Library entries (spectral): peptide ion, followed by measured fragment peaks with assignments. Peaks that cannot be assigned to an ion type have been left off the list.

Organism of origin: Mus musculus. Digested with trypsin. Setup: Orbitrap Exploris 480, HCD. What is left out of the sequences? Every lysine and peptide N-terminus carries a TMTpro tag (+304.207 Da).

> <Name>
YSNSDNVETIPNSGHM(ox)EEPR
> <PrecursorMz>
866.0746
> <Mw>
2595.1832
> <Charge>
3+
"175.120","66" "y1"
"212.105","56" "internal-PN"
"272.174","364" "y2"
"305.217","47" "intact tag"
"317.111","52" "internal-NSD"
"401.217","42" "y3"
"468.282","269" "b1"
"512.248","36" "y4-18"
"530.260","51" "y4"
"536.731","50" "y9^2"
"553.259","167" "y10-64^2"
"555.315","109" "b2"
"576.746","42" "y10-17^2"
"585.259","201" "y10^2"
"613.299","50" "y5-64"
"669.359","226" "b3"
"756.391","109" "b4"
"807.382","32" "y7-64"
"854.395","33" "b5-17"
"871.420","360" "b5"
"894.416","92" "y8-64"
"957.466","44" "a6"
"958.412","37" "y8"
"959.416","38" "y8 M+1"
"968.437","43" "b6-17"
"985.464","641" "b6"
"1008.458","64" "y9-64"
"1072.459","51" "y9"
"1084.533","161" "b7"
"1105.511","1000" "y10-64"
"1152.489","39" "y10-17"
"1169.510","403" "y10"
"1213.575","87" "b8"
"1218.595","56" "y11-64"
"1296.613","147" "b9-18"
"1314.624","88" "b9"
"1319.645","85" "y12-64"
"1383.642","40" "y12"
"1448.686","40" "y13-64"
ID confidence: very high, 99%

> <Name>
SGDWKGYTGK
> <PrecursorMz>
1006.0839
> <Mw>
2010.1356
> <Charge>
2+
"305.216","235" "intact tag"
"392.250","104" "b1"
"451.325","1000" "y1"
"508.345","197" "y2"
"564.300","449" "b3"
"609.394","185" "y3"
"724.437","120" "y7^2"
"750.380","112" "b4"
"829.480","368" "y5"
"1182.686","236" "b5"
"1239.709","131" "b6"
"1261.791","104" "y6"
"1402.775","164" "b7"
"1447.867","174" "y7"
"1503.823","89" "b8"
ID confidence: very high, 99%

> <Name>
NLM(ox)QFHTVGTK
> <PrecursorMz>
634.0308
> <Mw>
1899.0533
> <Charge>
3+
"120.082","511" "F immonium"
"239.116","96" "internal-HT"
"257.142","66" "internal-FH-28"
"285.137","73" "internal-FH"
"305.217","274" "intact tag"
"419.262","299" "b1"
"451.324","520" "y1"
"464.785","85" "y6-18^2"
"504.354","96" "a2"
"532.346","433" "b2"
"552.374","179" "y2"
"587.808","110" "b7-18^2"
"596.813","68" "b7^2"
"609.395","1000" "y3"
"612.698","142" "p-64^3"
"615.383","237" "b3-64"
"679.384","259" "b3"
"690.456","64" "y4-18"
"708.464","658" "y4"
"743.444","494" "b4-64"
"807.444","373" "b4"
"809.514","524" "y5"
"890.513","378" "b5-64"
"928.563","70" "y6-18"
"946.575","102" "y6"
"954.513","191" "b5"
ID confidence: very high, 99%

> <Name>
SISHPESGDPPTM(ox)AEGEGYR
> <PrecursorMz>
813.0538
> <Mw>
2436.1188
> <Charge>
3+
"175.120","277" "y1"
"314.137","89" "internal-PES"
"356.213","74" "b4-18^2"
"365.218","157" "b4^2"
"392.250","177" "b1"
"395.208","116" "y3"
"478.267","172" "b6^2"
"486.187","403" "internal-PESGD"
"505.335","240" "b2"
"574.358","166" "b3-18"
"580.277","298" "y11-64^2"
"592.368","632" "b3"
"607.808","339" "b9^2"
"612.277","279" "y11^2"
"701.433","324" "a4"
"710.317","86" "y6"
"711.417","220" "b4-18"
"729.428","510" "b4"
"781.352","115" "y7"
"864.390","106" "y8-64"
"965.442","139" "y9-64"
"1062.495","325" "y10-64"
"1126.493","56" "y10"
"1127.496","59" "y10 M+1"
"1159.548","1000" "y11-64"
"1214.609","140" "b9"
"1223.549","297" "y11"
"1224.550","329" "y11 M+1"
ID confidence: very high, 99%